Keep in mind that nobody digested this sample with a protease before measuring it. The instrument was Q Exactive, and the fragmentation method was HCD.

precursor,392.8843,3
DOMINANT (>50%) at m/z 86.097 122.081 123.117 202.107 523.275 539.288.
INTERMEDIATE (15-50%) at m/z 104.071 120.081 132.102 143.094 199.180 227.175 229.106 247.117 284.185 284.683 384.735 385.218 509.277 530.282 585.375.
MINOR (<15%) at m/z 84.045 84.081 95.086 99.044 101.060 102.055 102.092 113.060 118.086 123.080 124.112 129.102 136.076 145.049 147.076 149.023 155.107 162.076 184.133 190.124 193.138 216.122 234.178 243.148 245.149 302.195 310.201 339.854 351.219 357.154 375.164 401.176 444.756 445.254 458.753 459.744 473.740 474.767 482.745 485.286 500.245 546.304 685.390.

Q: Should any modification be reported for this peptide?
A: No, there is none to report.

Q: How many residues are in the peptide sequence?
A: 9 amino acid residues.

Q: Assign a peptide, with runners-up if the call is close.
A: VERDIRFEL [very strong]

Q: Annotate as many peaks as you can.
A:
86.10 → L/I immonium
523.28 → b8^2+
539.29 → y8^2+
132.10 → y1
530.28 → y8-H2O^2+
385.22 → b3
120.08 → F immonium
500.25 → b4
84.05 → E-H2O immonium
474.77 → y7^2+
102.06 → E immonium
458.75 → b7^2+
546.30 → y4-H2O
401.18 → internal ERD

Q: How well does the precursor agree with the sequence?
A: The mass error is +1.0 ppm, as the calculated m/z is 392.8839.

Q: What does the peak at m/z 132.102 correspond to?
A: The peak at m/z 132.102 is assigned to y1, which represents the last residue (L), charge 1+.

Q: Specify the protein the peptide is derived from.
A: 26S proteasome regulatory subunit 7 (PSMC2, P35998), residues 364 to 372.

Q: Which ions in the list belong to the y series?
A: y1, y7 and y8.